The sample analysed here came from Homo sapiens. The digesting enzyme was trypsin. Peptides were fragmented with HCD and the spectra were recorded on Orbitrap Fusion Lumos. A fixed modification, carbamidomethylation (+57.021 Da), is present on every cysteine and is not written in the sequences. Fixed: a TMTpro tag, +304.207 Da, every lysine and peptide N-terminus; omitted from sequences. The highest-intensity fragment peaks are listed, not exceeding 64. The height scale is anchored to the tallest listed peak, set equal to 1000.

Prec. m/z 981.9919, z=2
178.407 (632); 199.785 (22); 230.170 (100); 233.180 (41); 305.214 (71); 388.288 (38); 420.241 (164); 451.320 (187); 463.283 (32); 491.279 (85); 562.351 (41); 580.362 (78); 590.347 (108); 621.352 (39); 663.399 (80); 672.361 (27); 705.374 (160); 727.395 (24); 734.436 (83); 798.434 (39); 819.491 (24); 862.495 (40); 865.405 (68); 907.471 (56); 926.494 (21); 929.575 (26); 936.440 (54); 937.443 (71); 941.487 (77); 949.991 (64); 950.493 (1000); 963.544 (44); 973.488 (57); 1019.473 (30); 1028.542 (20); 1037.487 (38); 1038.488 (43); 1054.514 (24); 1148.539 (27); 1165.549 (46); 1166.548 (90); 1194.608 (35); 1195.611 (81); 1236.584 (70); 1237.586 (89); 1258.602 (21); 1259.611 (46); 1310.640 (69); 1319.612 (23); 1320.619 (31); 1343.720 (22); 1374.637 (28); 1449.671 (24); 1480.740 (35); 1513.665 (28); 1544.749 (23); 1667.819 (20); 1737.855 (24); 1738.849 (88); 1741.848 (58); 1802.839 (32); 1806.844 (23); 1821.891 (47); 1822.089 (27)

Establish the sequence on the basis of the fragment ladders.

Precursor record: m/z 981.9919 | charge 2+ | neutral mass 1961.969 Da.

y series, C-terminal end first, starting from the mass of water plus a proton (19.018):
y1 451.320: +432.302 = K(+304.21)
y2 580.362: +129.042 = E
y3 727.395: +147.033 = M(+15.99)
y4 798.434: +71.039 = A
y5 926.494: +128.060 = Q
y(n) 1258.602: +332.108 = a gap, left open
The last y ion falls 704.37 short of MH+, which corresponds to a gap, left open

For the b series, read from the N-terminus and start from a proton (1.007):
b1 420.241: +419.234 = D with the terminal +304.21
b2 491.279: +71.038 = A
b3 590.347: +99.068 = V
b4 705.374: +115.027 = D
b5 865.405: +160.031 = C(+57.02)
b6 936.440: +71.035 = A
b7 1037.487: +101.047 = T
b8 1165.549: +128.062 = Q
b9 1236.584: +71.035 = A
Remaining mass between the last b ion and MH+ - H2O: 708.38 = a gap, left open

This spectrum was matched to DAVDCATQAM[Oxidation]EK, which has a computed mass of 1961.968 Da.

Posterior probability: 99%
Identified fragments: 451.32 = y(1); 420.24 = b(1); 705.37 = b(4); 590.35 = b(3); 1237.59 = b(9)+i; 491.28 = b(2); 734.44 = y(4)-CH4SO; 663.40 = y(3)-CH4SO; 580.36 = y(2); 305.21 = cleaved tag; 1236.58 = b(9); 865.41 = b(5); 949.99 = p-CH4SO^2; 936.44 = b(6); 1165.55 = b(8); 963.54 = y(6)-CH4SO; 1038.49 = b(7)+i; 562.35 = a(3); 862.50 = y(5)-CH4SO; 798.43 = y(4); 1037.49 = b(7); 1194.61 = y(8)-CH4SO; 463.28 = a(2); 1019.47 = b(7)-H2O; 727.40 = y(3); 1258.60 = y(8); 926.49 = y(5)